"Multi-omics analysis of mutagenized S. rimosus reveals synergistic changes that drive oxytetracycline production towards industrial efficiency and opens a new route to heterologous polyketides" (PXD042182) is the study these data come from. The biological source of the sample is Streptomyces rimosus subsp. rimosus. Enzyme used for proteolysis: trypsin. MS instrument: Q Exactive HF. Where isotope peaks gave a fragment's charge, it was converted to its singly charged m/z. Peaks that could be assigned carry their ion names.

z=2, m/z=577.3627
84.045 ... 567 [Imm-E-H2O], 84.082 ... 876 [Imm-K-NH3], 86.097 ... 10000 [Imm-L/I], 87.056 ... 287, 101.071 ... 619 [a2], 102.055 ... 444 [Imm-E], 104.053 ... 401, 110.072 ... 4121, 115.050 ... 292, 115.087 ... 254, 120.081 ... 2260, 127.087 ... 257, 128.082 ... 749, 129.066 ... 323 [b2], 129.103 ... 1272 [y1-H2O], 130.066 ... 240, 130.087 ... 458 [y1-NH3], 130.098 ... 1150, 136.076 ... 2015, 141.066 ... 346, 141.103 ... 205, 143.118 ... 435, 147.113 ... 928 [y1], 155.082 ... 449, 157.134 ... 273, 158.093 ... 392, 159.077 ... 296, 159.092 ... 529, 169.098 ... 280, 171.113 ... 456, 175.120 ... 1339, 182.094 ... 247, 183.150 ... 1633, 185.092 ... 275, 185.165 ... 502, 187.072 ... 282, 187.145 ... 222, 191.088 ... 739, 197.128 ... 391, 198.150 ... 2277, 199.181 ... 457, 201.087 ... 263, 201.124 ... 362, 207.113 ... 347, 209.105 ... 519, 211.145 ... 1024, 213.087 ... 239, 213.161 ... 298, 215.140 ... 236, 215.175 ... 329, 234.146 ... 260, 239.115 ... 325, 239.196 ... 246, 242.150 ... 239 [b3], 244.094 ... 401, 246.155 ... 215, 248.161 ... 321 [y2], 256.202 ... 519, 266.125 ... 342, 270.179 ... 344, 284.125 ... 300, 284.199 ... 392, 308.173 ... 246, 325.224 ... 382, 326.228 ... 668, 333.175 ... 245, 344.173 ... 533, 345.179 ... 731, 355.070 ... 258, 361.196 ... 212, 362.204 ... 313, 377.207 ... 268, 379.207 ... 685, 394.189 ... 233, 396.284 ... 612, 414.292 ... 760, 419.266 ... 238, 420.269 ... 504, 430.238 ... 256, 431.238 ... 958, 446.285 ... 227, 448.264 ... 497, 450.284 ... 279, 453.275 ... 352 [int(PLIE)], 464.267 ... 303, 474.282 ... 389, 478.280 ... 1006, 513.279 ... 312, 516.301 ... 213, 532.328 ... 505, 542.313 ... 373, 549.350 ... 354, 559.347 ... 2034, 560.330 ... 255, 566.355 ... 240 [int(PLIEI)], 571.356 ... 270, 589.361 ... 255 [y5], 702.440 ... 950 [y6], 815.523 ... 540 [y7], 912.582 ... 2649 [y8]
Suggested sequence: AGIPLIEIVTK
Est. probability: 0.85
Modifications: none
Chemical formula: C54H96N12O15
Stretches of unproven order: A1-G2, E7-V9